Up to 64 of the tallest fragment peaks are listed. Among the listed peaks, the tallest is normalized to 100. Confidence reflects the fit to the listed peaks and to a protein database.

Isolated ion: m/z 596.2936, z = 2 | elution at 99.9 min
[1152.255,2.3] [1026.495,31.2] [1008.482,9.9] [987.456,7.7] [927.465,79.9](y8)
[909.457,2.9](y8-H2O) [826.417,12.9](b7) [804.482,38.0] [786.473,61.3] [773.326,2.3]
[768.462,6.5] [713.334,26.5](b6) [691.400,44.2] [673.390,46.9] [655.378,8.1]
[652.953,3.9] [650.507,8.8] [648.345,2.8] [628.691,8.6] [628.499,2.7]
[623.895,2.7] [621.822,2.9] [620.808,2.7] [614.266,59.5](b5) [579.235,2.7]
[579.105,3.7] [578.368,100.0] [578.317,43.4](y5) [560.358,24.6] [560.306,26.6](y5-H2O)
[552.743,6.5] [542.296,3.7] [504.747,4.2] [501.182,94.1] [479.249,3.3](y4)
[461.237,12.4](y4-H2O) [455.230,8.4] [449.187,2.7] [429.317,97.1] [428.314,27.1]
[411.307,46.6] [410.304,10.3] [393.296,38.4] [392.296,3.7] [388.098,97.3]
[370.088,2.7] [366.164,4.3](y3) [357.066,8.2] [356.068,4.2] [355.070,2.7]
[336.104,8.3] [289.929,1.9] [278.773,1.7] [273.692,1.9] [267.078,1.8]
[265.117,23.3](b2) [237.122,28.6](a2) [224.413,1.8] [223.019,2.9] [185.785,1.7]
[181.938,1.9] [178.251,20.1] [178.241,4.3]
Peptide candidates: {"TYAFMVLVTM[Oxidation]": 0.90}
Modifications: oxidation on M10 | Theoretical neutral mass: 1190.5716 Da | Intensity explained: 26% | Bond coverage: 4 of 9 | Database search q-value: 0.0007 | From protein: Transient receptor potential cation channel subfamily V member 6 (TRPV6, Q9H1D0) | Protein's organism: Homo sapiens | Observed mass: 1190.573 Da

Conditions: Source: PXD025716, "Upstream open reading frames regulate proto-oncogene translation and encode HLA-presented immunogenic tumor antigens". The specimen is from Homo sapiens. Experimental condition: material: CD34-enriched hematopoietic progenitor cells from mobilized blood; clinical group: benign (no hematological malignancy); extract: HLA class I peptides (W6/32 immunoaffinity); method: nano-LC-MS/MS, Orbitrap Fusion Lumos, CID, positive. The peptides were analyzed without enzymatic digestion. Acquired with CID fragmentation.